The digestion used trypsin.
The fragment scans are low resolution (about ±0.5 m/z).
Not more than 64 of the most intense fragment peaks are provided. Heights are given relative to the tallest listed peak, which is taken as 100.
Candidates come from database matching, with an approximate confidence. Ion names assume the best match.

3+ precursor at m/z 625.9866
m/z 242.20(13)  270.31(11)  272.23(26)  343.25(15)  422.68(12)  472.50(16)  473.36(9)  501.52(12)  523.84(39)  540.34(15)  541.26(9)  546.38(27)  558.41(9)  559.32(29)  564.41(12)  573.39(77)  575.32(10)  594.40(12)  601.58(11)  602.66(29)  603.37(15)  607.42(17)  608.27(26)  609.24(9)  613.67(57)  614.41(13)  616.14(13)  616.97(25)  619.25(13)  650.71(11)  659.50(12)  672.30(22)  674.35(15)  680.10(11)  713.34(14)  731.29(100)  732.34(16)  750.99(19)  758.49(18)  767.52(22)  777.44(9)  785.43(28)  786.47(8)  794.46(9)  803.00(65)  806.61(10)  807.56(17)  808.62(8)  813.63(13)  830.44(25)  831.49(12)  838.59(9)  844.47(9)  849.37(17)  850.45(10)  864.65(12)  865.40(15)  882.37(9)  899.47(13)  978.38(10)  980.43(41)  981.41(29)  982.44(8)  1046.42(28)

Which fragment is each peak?
272.23: y2 or b3 | 343.25: y3 | 523.84: b10 2+ | 546.38: y10 2+ | 559.32: y5 or b6 | 573.39: b11 2+ | 659.50: y12 2+ or b13 2+ | 672.30: b7 | 674.35: y6 | 713.34: y7-H2O | 731.29: y7 | 732.34: y7 iso1 | 767.52: b15 2+ or b8-H2O | 785.43: b8 | 786.47: b8 iso1 | 803.00: y15 2+ or b16 2+ | 830.44: y8 | 831.49: y8 iso1 | 838.59: y16 2+ | 899.47: b9

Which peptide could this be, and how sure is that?
ISADTALLNFVGDSEAPR - very high

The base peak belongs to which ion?
m/z: 731.29 | Ion: y7 | Description: the last 7 residues (GDSEAPR), charge 1+

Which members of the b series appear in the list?
b7, b8, b9, b10 and b11.